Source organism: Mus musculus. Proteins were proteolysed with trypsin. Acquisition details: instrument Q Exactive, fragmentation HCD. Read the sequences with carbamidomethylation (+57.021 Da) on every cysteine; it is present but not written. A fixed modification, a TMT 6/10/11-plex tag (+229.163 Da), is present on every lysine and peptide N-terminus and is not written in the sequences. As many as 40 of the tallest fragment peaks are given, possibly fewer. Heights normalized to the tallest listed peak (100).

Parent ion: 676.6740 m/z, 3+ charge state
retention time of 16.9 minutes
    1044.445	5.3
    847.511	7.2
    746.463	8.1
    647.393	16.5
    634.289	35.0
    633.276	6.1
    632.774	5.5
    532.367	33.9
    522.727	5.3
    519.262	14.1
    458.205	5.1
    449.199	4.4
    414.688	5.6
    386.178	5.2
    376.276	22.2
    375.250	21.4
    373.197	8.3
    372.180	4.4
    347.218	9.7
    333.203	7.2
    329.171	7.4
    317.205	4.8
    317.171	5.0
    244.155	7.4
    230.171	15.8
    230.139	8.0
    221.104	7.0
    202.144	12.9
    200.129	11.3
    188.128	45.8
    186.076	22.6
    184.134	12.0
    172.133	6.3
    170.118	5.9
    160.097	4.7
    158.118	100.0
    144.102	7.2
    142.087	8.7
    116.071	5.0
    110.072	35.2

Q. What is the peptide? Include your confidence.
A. SSDDHGSEHTVDGVK (confidence 0.99)

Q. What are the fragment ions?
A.
- 110.072: imm. H
- 634.289: b4
- 532.367: y3
- 376.276: y1
- 647.393: y4
- 230.171: cleaved tag
- 519.262: b3
- 746.463: y5
- 847.511: y6
- 633.276: b10-H2O²⁺ 13C
- 414.688: b6²⁺
- 632.774: b10-H2O²⁺
- 522.727: b8²⁺
- 1044.445: b8
- 386.178: b5²⁺
- 458.205: b7²⁺
- 317.205: b1
- 449.199: b7-H2O²⁺

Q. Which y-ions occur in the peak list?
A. y1, y3, y4, y5 and y6.